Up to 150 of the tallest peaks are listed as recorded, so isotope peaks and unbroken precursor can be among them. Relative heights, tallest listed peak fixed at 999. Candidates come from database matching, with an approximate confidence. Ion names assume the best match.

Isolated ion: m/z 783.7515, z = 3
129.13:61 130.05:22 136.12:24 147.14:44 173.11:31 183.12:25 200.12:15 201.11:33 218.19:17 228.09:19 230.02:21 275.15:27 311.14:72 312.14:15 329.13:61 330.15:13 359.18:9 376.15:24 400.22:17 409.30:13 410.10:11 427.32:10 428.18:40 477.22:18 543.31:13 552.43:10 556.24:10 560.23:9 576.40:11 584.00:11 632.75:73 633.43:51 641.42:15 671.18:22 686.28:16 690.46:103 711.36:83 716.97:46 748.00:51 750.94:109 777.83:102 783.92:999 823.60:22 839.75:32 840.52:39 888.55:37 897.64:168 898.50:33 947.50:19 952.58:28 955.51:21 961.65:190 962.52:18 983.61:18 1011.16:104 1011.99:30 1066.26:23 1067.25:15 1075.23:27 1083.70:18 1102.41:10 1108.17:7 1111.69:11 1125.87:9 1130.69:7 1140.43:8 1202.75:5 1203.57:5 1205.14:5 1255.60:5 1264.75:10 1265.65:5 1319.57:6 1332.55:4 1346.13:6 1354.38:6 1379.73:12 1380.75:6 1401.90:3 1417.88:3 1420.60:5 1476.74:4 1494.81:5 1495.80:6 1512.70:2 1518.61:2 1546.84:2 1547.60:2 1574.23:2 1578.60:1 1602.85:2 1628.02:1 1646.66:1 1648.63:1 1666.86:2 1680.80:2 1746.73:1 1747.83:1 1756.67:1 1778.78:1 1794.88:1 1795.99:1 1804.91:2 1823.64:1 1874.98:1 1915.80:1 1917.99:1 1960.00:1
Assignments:
147.14  y1 +K
218.19  y2 +A
275.15  y3 +G
376.15  y4 +T
477.22  y5 +T
576.40  y6 +V
409.30  y8^2+ +IQ
888.55  y9 +A
1264.75  y12 +GYR
632.75  y12^2+
1379.73  y13 +D
690.46  y13^2+
1494.81  y14 +N[Deamidated]
748.00  y14^2+
839.75  y16^2+ +LA
897.64  y17^2+ +D
961.65  y18^2+ +K
641.42  y18^3+
1011.16  y19^2+ +V
1075.23  y20^2+ +Q
1125.87  y21^2+ +T
750.94  y21^3+
201.11  b2 +VT
329.13  b3 +Q
556.24  b5 +VK
543.31  b10^2+
823.60  b15^2+
129.13  y1-H2O
200.12  y2-H2O
359.18  y4-NH3
686.28  y7-H2O
183.12  b2-H2O
311.14  b3-H2O
173.11  a2
400.22  a4
711.36  b20^3+ or y20-H2O^3+
777.83  prec-H2O^3+
136.12  immonium Y
1265.65  y12 13C
1380.75  y13 13C
1495.80  y14 13C
Potential peptides: {"VTQVKDLAN[Deamidated]DGYRAIQVTTGAK": 0.99}
Elemental formula: C101H169N29O35; Calculated monoisotopic mass: 2348.2336 Da; Share of listed intensity explained: 50%; Bond coverage: 18 of 21; Order not shown by the fragments: L7-A8, G11-R13

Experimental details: Proteins were proteolysed with trypsin. MS2 spectra: HCD, acquired on Orbitrap Fusion. Fragment masses are of low resolution, good to about 0.5 m/z.